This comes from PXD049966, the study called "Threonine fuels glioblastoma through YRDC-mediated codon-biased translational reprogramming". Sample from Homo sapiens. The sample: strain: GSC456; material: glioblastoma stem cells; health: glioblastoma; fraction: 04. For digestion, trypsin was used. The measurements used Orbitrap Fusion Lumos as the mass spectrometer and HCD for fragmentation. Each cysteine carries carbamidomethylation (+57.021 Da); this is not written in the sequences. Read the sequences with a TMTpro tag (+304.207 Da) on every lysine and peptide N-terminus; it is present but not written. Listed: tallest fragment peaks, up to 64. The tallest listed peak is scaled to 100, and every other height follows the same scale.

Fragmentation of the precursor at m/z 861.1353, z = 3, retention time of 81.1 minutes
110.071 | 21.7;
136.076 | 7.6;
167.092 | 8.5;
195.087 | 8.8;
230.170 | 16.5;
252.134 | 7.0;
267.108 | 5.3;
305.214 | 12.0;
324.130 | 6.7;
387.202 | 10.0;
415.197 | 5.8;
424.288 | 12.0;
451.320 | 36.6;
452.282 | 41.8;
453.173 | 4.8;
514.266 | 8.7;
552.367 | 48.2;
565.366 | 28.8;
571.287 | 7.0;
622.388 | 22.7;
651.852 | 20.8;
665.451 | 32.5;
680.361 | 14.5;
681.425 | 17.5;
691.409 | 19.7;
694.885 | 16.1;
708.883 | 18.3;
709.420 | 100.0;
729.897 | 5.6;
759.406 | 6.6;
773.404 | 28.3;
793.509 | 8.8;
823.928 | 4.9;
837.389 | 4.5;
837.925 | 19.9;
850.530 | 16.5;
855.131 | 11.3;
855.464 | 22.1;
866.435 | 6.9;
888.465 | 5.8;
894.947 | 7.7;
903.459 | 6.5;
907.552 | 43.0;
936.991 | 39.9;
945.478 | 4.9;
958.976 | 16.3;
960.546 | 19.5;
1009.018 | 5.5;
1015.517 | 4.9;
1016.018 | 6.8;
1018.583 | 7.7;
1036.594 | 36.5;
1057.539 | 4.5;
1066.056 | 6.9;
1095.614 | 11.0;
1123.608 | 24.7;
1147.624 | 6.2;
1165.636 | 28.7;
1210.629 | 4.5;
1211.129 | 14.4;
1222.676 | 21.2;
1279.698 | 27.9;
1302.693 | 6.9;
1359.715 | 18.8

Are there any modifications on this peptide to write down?
No, none to report.

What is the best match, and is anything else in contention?
FIGSPPGYVGHEEGGQLTK 0.99

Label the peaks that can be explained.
{"110.071": "imm H", "136.076": "imm Y", "167.092": "internal GH-CO", "195.087": "internal GH", "252.134": "internal PPG", "267.108": "internal HE", "305.214": "whole tag", "324.130": "internal GHE", "415.197": "internal PPGY", "424.288": "a1", "451.320": "y1", "452.282": "b1", "453.173": "internal GHEE", "514.266": "internal PPGYV", "552.367": "y2", "565.366": "b2", "571.287": "internal PPGYVG", "622.388": "b3", "651.852": "y9++", "665.451": "y3", "680.361": "y10++", "681.425": "a4", "691.409": "b4-H2O", "708.883": "b11++", "709.420": "b4", "729.897": "y11++", "773.404": "b12++", "793.509": "y4", "837.925": "b13++", "850.530": "y5", "855.131": "precursor-H2O+++", "855.464": "precursor-NH3+++", "866.435": "b14++", "888.465": "y14++", "894.947": "b15++", "907.552": "y6", "936.991": "y15++", "958.976": "b16++", "960.546": "b7", "1009.018": "y17++", "1015.517": "b17++", "1016.018": "b17++ 13C", "1018.583": "y7-H2O", "1036.594": "y7", "1095.614": "a8", "1123.608": "b8", "1147.624": "y8-H2O", "1165.636": "y8", "1222.676": "b9", "1279.698": "b10", "1302.693": "y9", "1359.715": "y10"}

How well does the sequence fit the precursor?
The deviation from the calculated m/z of 861.1351 is +0.3 ppm.

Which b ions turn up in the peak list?
b1, b2, b3, b4, b7, b8, b9, b10, b11, b12, b13, b14, b15, b16 and b17.

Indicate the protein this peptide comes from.
Mitochondrial disaggregase (CLPB, Q9H078), residues 423 to 441.

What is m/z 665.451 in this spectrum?
The signal at m/z 665.451 is annotated y3: the last 3 residues (LTK), charge 1+.